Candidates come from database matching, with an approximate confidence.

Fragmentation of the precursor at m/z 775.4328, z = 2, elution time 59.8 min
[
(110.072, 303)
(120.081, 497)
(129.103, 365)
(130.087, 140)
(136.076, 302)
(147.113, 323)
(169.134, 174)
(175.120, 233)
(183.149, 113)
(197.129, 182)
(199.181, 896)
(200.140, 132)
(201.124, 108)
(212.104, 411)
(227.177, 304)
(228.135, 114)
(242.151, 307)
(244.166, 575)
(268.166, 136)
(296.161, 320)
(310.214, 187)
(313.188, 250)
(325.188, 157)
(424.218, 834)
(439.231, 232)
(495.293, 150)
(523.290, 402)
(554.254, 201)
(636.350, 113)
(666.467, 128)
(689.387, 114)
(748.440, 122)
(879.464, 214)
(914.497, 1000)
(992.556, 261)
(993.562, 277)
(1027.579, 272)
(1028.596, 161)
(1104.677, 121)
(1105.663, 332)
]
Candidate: (pyro)-QALQVLPQDNVTLK
Confidence in the match: probable, 90%
Not ruled out: none in contention
PTMs: cyclisation to pyroglutamate on the N-terminus | Matched intensity: 39% | Backbone bonds with an ion: 6 of 13 | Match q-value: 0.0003 | Stretches of unproven order: Q1-L3, P7-Q8, D9-L13
Interpreted peaks: y1-H2O 129.10, y1-NH3 130.09, y1 147.11, a3 268.17, b3 296.16, internal VLP 310.21, internal ALQ 313.19, b4 424.22, a5 495.29, b5 523.29, y6 689.39, y8 914.50, y9 1027.58

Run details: Protease for the digest: trypsin. Fragmentation = HCD.